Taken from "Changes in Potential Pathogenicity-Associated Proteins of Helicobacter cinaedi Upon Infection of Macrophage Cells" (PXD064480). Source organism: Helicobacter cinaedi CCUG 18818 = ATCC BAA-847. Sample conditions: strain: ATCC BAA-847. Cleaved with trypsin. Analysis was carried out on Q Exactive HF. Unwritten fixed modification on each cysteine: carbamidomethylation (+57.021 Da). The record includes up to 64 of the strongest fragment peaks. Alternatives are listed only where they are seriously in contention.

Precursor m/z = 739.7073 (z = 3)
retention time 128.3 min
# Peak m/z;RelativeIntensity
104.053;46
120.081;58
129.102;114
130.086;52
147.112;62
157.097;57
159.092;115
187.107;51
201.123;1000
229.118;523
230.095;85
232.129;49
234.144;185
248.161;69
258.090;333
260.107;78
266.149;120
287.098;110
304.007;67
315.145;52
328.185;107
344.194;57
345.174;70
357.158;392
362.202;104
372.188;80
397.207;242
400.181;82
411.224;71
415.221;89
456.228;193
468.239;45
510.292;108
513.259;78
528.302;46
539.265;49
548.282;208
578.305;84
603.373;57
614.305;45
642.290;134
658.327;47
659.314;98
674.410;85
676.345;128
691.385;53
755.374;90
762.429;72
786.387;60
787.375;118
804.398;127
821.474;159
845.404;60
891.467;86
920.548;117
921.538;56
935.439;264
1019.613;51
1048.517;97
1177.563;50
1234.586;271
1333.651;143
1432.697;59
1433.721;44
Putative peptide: DIVSLPCVVGEIMQQWQSK - secure, 99%
Modifications: only the fixed ones
Mass error: +1.4 ppm
Share of listed intensity explained: 76%
Cleavages seen: 15 of 18
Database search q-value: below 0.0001
Species: Helicobacter cinaedi
Precursor neutral mass: 2216.100 Da
Order not shown by the fragments: D1-I2, P6-V8
Identified fragments:
104.053 → imm M
129.102 → y1-H2O
130.086 → y1-NH3
147.112 → y1
157.097 → int. VG
159.092 → imm W
187.107 → int. VS
201.123 → a2
229.118 → b2
230.095 → int. PC-CO
234.144 → y2
258.090 → int. PC
260.107 → int. CV
315.145 → int. QW
328.185 → b3
344.194 → y3-H2O
345.174 → y3-NH3
357.158 → int. PCV
362.202 → y3
397.207 → b4-H2O
415.221 → b4
456.228 → int. PCVV
510.292 → b5-H2O
528.302 → b5
548.282 → y4
642.290 → int. PCVVGE
658.327 → y5-H2O
659.314 → y5-NH3
676.345 → y5
786.387 → y6-H2O
787.375 → y6-NH3
804.398 → y6
845.404 → y14²⁺
935.439 → y7
1048.517 → y8
1177.563 → y9
1234.586 → y10
1333.651 → y11